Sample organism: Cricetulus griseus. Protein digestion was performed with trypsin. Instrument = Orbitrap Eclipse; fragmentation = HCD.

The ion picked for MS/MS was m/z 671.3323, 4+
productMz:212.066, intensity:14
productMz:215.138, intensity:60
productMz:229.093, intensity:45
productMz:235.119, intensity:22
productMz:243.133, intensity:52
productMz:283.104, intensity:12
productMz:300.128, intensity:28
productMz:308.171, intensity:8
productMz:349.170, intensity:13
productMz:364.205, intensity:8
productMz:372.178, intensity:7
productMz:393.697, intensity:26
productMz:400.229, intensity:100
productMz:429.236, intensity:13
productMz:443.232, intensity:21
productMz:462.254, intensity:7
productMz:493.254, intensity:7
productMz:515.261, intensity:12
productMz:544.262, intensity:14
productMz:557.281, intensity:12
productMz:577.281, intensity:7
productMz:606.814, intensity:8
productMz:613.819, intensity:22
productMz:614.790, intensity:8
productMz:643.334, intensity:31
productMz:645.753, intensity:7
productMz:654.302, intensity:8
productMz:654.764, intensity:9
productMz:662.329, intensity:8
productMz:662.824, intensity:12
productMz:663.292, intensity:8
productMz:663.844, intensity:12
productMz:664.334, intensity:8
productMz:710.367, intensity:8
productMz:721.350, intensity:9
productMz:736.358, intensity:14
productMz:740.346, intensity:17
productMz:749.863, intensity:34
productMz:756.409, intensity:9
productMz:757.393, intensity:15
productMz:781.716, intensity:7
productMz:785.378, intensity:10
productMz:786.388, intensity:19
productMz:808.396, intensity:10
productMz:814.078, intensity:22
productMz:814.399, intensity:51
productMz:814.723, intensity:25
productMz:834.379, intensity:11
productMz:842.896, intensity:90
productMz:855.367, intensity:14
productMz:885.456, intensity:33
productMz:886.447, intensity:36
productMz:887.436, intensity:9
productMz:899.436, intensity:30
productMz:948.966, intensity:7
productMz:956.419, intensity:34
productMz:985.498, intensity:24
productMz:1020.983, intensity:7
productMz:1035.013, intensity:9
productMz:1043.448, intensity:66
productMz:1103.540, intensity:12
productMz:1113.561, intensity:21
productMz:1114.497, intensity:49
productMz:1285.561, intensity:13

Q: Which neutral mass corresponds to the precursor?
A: 2681.300 Da, obtained as 4 × (m/z − 1.00728).

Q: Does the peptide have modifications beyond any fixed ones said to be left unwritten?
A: No reportable modification.

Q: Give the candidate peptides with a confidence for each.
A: IEPHHTAVLGEGDNVQVENKDPQR
Probability correct: 99%
Not ruled out: -

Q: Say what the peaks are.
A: 400.229 = y3, 515.261 = y4, 757.393 = y6, 886.447 = y7, 985.498 = y8, 493.254 = y8^2, 1113.561 = y9, 557.281 = y9^2, 606.814 = y10^2, 663.844 = y11^2, 721.350 = y12^2, 749.863 = y13^2, 842.896 = y15^2, 899.436 = y16^2, 948.966 = y17^2, 1035.013 = y19^2, 1103.540 = y20^2, 781.716 = y21^3, 814.078 = y22^3, 243.133 = b2, 786.388 = b7, 393.697 = b7^2, 885.456 = b8, 443.232 = b8^2, 785.378 = b15^2, 834.379 = y15-17^2, 349.170 = b6-18^2, 215.138 = a2, 235.119 = int(PH), 372.178 = int(PHH), 544.262 = int(PHHTA)

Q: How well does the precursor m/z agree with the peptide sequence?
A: Expected m/z 671.3362; deviation -5.8 ppm.

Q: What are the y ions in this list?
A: y3, y4, y6, y7, y8, y9, y10, y11, y12, y13, y15, y16, y17, y19, y20, y21 and y22.

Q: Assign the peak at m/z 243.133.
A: The ion b2 accounts for m/z 243.133: the first 2 residues (IE), charge 1+.

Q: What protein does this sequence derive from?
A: Pirin (Pir, A0A061HUL9), residues 212 to 235.